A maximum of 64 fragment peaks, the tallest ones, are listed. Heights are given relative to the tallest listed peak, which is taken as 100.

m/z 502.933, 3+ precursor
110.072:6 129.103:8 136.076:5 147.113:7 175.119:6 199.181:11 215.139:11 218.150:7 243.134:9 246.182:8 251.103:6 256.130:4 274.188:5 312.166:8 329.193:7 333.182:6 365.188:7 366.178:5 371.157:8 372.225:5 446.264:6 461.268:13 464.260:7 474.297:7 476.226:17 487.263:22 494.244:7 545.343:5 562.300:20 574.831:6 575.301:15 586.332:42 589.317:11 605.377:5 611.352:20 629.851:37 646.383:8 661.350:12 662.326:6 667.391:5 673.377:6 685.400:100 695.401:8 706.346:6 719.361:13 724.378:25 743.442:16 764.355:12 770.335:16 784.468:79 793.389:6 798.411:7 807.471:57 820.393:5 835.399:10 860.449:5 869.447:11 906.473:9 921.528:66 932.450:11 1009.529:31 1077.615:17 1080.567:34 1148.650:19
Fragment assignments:
- y1, 147.113
- y2, 246.182
- y4, 474.297
- y5, 611.352
- y7, 807.471
- y9, 1009.529
- y10, 1080.567
- y11++, 589.317
- b2, 243.134
- y1-H2O, 129.103
- a2, 215.139
- internal-SPA, 256.130
- internal-HLD, 366.178
- internal-PASD, 371.157
- internal-PVHLD, 562.300
- immonium H, 110.072
Proposed peptide: IESPASDPVHLDVK, probability 99%
Molecular formula: C66H107N17O23
Intensity explained: 25%
Bonds covered: 9 of 13
From protein: Uncharacterized protein (PPAR00522_LOCUS10705, A0A7S0YJX5)
Protein positions: 375-388
Measured neutral mass: 1505.777 Da
Probable second peptide in the scan: ILQAGVHVVVGTPGR [z=3] - y1 175.119, y3 329.193, y5 487.263, y6 586.332, y7 685.400, y8 784.468, y9 921.528, y11 1077.615, y12 1148.650

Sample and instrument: Sampled organism(s): Polytomella sp. SAG 198.80. Enzyme: trypsin. Instrument of acquisition: Q Exactive HF.